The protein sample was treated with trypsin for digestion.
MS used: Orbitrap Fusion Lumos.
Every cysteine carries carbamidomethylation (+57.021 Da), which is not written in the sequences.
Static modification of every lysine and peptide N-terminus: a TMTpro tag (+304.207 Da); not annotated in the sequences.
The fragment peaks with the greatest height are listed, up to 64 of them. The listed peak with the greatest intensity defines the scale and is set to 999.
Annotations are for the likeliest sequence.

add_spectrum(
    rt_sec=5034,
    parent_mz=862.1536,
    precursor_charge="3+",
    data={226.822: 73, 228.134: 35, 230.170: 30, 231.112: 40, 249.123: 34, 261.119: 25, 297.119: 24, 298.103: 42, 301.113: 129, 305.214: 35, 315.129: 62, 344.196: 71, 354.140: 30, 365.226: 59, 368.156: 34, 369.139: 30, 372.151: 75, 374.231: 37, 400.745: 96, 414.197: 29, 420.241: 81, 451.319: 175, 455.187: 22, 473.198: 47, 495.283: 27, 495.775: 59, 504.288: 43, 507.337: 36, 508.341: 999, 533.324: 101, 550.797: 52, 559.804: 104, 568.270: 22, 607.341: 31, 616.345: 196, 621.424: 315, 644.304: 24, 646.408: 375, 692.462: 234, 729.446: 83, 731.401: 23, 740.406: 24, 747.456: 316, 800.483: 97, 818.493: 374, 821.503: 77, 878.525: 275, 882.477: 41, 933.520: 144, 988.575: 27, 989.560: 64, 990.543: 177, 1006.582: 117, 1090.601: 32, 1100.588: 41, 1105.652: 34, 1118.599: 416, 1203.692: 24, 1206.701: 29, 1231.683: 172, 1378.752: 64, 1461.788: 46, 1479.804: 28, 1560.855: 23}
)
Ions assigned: [(451.319, "y1"), (508.341, "y2"), (621.424, "y3"), (692.462, "y4"), (821.503, "y5"), (878.525, "y6"), (1006.582, "y7"), (1105.652, "y8"), (1206.701, "y9"), (420.241, "b1"), (533.324, "b2"), (646.408, "b3"), (747.456, "b4"), (818.493, "b5"), (933.520, "b6"), (990.543, "b7"), (1118.599, "b8"), (1231.683, "b9"), (1378.752, "b10"), (1479.804, "b11"), (988.575, "y7-H2O"), (989.560, "y7-NH3"), (495.283, "y7-NH3++"), (729.446, "b4-H2O"), (800.483, "b5-H2O"), (1100.588, "b8-H2O"), (1461.788, "b11-H2O"), (1560.855, "b12-H2O"), (1090.601, "a8"), (1203.692, "a9"), (228.134, "internal VQ"), (231.112, "internal FT-H2O"), (249.123, "internal FT"), (297.119, "internal QGE-H2O"), (301.113, "internal N[Deamidated]GQ"), (315.129, "internal QGE"), (372.151, "internal AN[Deamidated]GQ"), (414.197, "internal N[Deamidated]GQI"), (305.214, "tag ion")]
Putative peptide: DLLTAN[Deamidated]GQIFTVQGEAIGK
Certainty: very strong
Elemental formula: C103[13C]14H192N24[15N]4O36 | Monoisotopic mass: 2583.4405 Da | Matched intensity: 81% | Cleavages seen: 18 of 18 | From protein: Malate dehydrogenase (mdh, P61973) | Protein positions: 102-120 | Taxon: Bdellovibrio bacteriovorus | Precursor neutral mass: 2583.439 Da | Order not shown by the fragments: none